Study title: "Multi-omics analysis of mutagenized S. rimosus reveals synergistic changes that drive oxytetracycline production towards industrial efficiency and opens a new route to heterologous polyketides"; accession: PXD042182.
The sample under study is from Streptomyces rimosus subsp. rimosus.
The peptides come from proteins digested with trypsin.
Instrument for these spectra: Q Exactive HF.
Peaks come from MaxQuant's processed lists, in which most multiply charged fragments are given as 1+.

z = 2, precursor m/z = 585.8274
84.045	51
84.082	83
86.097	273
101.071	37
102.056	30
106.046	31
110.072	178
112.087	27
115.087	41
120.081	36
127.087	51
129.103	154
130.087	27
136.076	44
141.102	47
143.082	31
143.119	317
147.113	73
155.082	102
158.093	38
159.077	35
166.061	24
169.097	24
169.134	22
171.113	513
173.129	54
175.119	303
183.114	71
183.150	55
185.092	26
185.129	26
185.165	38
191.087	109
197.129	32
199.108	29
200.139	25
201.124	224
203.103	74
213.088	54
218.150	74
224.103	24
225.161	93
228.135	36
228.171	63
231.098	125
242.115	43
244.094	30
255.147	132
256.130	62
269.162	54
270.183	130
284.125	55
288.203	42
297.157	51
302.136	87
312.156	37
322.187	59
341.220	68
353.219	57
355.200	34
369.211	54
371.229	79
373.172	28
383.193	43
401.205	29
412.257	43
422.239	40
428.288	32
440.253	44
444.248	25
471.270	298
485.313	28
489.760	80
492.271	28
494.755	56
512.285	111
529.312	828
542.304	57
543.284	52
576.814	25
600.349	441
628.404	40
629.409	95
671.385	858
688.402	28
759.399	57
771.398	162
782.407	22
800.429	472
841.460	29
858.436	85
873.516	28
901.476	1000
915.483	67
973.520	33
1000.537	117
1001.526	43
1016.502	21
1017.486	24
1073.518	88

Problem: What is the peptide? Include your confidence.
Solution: GLVTEAAPGTVR (prob. 0.99)

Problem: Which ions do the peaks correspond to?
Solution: 84.045 = immonium E-H2O, 86.097 = immonium L/I, 102.056 = immonium E, 112.087 = immonium R-NH3, 115.087 = int AA-CO, 127.087 = int PG-CO, 141.102 = int AP-CO, 143.082 = int AA, 143.119 = a2, 155.082 = int PG, 158.093 = y1-NH3, 159.077 = int GT, 169.097 = int AP, 171.113 = b2, 173.129 = int VT-CO, 175.119 = y1, 183.114 = int VT-H2O, 201.124 = int VT, 203.103 = int TE-CO, 213.088 = int TE-H2O, 231.098 = int TE, 256.130 = int PGT, 270.183 = b3, 284.125 = int TEA-H2O, 297.157 = int AAPG, 302.136 = int TEA, 353.219 = b4-H2O, 355.200 = int PGTV, 371.229 = b4, 373.172 = int TEAA, 401.205 = int VTEA, 512.285 = y5-NH3, 529.312 = y5, 600.349 = y6, 671.385 = y7, 800.429 = y8, 901.476 = y9, 1000.537 = y10

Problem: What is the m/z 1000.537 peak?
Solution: The peak at m/z 1000.537 is the ion y10, which here means the last 10 residues (VTEAAPGTVR), charge 1+.

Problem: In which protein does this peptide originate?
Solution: NADH-quinone oxidoreductase subunit I (nqo7, A0ABY3Z3C6), residues 164 to 175.